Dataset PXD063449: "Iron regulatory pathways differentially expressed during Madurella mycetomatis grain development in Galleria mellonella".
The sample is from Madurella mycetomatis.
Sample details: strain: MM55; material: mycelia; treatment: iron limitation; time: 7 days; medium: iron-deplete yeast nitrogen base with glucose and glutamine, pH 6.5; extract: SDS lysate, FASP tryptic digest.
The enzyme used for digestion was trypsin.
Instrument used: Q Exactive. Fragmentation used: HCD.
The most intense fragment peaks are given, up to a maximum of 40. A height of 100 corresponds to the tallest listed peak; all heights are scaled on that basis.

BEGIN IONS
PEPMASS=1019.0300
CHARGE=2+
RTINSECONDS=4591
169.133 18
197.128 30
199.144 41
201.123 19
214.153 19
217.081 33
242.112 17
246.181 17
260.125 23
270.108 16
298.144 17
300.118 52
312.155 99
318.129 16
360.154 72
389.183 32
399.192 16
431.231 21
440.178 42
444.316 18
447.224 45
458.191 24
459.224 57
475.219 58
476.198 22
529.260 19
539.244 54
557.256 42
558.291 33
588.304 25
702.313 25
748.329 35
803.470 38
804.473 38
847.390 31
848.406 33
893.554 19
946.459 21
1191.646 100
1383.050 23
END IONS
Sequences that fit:
- SATDTVVTAPGSFPFDVVVK [90%]
Mods: none
Formula: C93H145N21O30
Theoretical neutral mass: 2036.0466 Da
Matched intensity: 44%
Bond coverage: 6 of 19
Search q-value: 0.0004
Protein: Long chain acyl-CoA synthetase 7, peroxisomal (MMYC01_201469, A0A175WCX5)
Organism: Madurella mycetomatis
Precursor neutral mass: 2036.045 Da
Peak labels: 246.181 y2, 444.316 y4, 803.470 y7, 1191.646 y11, 260.125 b3, 476.198 b5, 242.112 b3-H2O, 458.191 b5-H2O, 557.256 b6-H2O, 300.118 TDT-H2O internal, 318.129 TDT internal, 360.154 PFD internal, 389.183 PGSF internal, 459.224 PFDV internal, 558.291 PFDVV internal, 804.473 y7 isotope